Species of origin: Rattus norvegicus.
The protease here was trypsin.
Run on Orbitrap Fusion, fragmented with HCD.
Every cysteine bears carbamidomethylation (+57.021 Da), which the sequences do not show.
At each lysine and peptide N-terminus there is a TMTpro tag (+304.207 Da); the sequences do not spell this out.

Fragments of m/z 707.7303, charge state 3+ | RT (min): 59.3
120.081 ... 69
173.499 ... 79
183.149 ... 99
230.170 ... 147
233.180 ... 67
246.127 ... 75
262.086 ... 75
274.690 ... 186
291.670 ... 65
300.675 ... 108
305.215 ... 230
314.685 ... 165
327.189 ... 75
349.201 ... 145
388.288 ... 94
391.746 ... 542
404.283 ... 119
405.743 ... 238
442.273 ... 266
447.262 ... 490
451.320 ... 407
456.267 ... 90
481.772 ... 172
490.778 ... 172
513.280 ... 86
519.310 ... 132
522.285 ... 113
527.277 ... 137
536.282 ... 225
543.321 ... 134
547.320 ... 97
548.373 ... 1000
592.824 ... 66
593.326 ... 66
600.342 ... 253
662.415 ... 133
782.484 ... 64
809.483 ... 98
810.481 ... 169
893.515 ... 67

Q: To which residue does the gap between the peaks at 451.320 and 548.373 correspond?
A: Gap 97.053: proline (P), residue mass 97.053.

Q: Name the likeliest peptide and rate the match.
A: HTGPITCLQFNPK
Assignment confidence: 0.99

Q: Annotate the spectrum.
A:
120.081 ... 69 [imm F]
173.499 ... 79 [n/a]
183.149 ... 99 [n/a]
230.170 ... 147 [n/a]
233.180 ... 67 [n/a]
246.127 ... 75 [n/a]
262.086 ... 75 [int. TC]
274.690 ... 186 [y2++]
291.670 ... 65 [b3-H2O++]
300.675 ... 108 [b3++]
305.215 ... 230 [whole tag]
314.685 ... 165 [n/a]
327.189 ... 75 [n/a]
349.201 ... 145 [b4++]
388.288 ... 94 [n/a]
391.746 ... 542 [n/a]
404.283 ... 119 [n/a]
405.743 ... 238 [b5++]
442.273 ... 266 [b1]
447.262 ... 490 [b6-H2O++]
451.320 ... 407 [y1]
456.267 ... 90 [b6++]
481.772 ... 172 [n/a]
490.778 ... 172 [n/a]
513.280 ... 86 [n/a]
519.310 ... 132 [n/a]
522.285 ... 113 [n/a]
527.277 ... 137 [b7-H2O++]
536.282 ... 225 [b7++]
543.321 ... 134 [b2]
547.320 ... 97 [n/a]
548.373 ... 1000 [y2]
592.824 ... 66 [b8++]
593.326 ... 66 [b8++ M+1]
600.342 ... 253 [b3]
662.415 ... 133 [y3]
782.484 ... 64 [a5]
809.483 ... 98 [y4]
810.481 ... 169 [b5]
893.515 ... 67 [b6-H2O]

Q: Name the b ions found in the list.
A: b1, b2, b3, b4, b5, b6, b7 and b8.

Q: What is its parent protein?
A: WD repeat-containing protein 82 (Wdr82, M0R565), residues 281 to 293 (not unique: other genes encoding it, 1).

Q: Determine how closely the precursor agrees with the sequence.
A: The computed m/z is 707.7305; the error is therefore -0.3 ppm.

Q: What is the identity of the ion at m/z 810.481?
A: Ion b5 is the peak at m/z 810.481: the first 5 residues (HTGPI), charge 1+.